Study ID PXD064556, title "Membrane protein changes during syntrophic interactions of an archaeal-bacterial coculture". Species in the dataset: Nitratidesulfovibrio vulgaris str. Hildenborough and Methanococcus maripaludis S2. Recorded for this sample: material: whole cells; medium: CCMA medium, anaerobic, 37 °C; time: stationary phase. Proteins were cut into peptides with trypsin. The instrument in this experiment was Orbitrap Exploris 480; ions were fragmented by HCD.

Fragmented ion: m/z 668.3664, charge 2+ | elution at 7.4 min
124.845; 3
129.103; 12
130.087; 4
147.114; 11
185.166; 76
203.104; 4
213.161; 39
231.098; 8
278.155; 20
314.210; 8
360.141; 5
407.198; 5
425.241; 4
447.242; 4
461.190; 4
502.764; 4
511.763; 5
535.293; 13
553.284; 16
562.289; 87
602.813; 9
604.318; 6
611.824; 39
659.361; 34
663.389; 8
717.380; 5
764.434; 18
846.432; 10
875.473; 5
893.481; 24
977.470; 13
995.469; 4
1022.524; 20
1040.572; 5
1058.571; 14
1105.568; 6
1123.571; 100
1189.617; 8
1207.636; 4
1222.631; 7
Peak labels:
- 147.114: y1 +K
- 278.155: y2 +M
- 407.198: y3 +E
- 535.293: y4 +K
- 663.389: y5 +K
- 764.434: y6 +T
- 893.481: y7 +E
- 447.242: y7²⁺
- 1022.524: y8 +E
- 511.763: y8²⁺
- 1123.571: y9 +T
- 562.289: y9²⁺
- 1222.631: y10 +V
- 611.824: y10²⁺
- 213.161: b2 +IV
- 314.210: b3 +T
- 1058.571: b9
- 1189.617: b10 +M
- 129.103: y1-H2O
- 130.087: y1-NH3
- 875.473: y7-H2O
- 502.764: y8-H2O²⁺
- 1105.568: y9-H2O
- 553.284: y9-H2O²⁺
- 602.813: y10-H2O²⁺
- 425.241: b4-H2O
- 1040.572: b9-H2O
- 185.166: a2
- 659.361: precursor-H2O²⁺
- 203.104: TE-CO internal
- 231.098: TE internal
- 360.141: TEE internal
- 461.190: TEET internal
Assignment: IVTEETKKEMK (0.99)
Theoretical neutral mass: 1334.7116 Da; From protein: Ketol-acid reductoisomerase (NADP(+)) (ilvC, Q72CA6); Residues: 265-275; Order not fixed by the main ion series: none